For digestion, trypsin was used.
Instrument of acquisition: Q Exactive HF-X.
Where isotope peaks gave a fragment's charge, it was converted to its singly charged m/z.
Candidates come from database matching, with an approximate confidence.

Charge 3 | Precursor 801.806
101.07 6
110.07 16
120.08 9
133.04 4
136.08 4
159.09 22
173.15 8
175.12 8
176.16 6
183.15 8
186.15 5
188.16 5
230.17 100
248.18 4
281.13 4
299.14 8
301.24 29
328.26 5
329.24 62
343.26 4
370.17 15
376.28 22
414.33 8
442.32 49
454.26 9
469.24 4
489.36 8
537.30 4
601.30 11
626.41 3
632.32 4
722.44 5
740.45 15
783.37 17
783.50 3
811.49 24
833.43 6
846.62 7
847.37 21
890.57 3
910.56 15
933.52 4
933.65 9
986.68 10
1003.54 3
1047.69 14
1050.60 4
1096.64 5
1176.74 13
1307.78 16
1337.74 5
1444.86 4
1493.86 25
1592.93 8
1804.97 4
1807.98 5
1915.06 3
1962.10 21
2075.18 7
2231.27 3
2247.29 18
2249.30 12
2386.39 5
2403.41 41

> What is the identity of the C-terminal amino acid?
Lysine, K.

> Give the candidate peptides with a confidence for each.
[+229.1629]-VLPSNAVWMENSK[+229.1629]LK[+229.1629] (99%)

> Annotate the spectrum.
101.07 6 [n/a]
110.07 16 [n/a]
120.08 9 [n/a]
133.04 4 [n/a]
136.08 4 [n/a]
159.09 22 [imm(W)]
173.15 8 [n/a]
175.12 8 [n/a]
176.16 6 [n/a]
183.15 8 [n/a]
186.15 5 [n/a]
188.16 5 [n/a]
230.17 100 [whole tag]
248.18 4 [n/a]
281.13 4 [int PSN-H2O]
299.14 8 [int PSN]
301.24 29 [a1]
328.26 5 [n/a]
329.24 62 [b1]
343.26 4 [n/a]
370.17 15 [int PSNA]
376.28 22 [y1]
414.33 8 [a2]
442.32 49 [b2]
454.26 9 [n/a]
469.24 4 [int PSNAV]
489.36 8 [y2]
537.30 4 [n/a]
601.30 11 [n/a]
626.41 3 [b4]
632.32 4 [n/a]
722.44 5 [b5-H2O]
740.45 15 [b5]
783.37 17 [n/a]
783.50 3 [a6]
811.49 24 [b6]
833.43 6 [n/a]
846.62 7 [y3]
847.37 21 [n/a]
890.57 3 [n/a]
910.56 15 [b7]
933.52 4 [n/a]
933.65 9 [y4]
986.68 10 [n/a]
1003.54 3 [n/a]
1047.69 14 [y5]
1050.60 4 [n/a]
1096.64 5 [b8]
1176.74 13 [y6]
1307.78 16 [y7]
1337.74 5 [n/a]
1444.86 4 [n/a]
1493.86 25 [y8]
1592.93 8 [y9]
1804.97 4 [n/a]
1807.98 5 [n/a]
1915.06 3 [b13]
1962.10 21 [y13]
2075.18 7 [y14]
2231.27 3 [n/a]
2247.29 18 [n/a]
2249.30 12 [n/a]
2386.39 5 [n/a]
2403.41 41 [precursor]

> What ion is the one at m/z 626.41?
What appears at m/z 626.41 is b4, namely the first 4 residues (VLPS), charge 1+.

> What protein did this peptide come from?
Acyl-coenzyme A thioesterase 9, mitochondrial (ACOT9, Q9Y305), residues 280 to 294.

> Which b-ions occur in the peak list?
b1, b2, b4, b5, b6, b7, b8 and b13.

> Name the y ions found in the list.
y1, y2, y3, y4, y5, y6, y7, y8, y9, y13 and y14.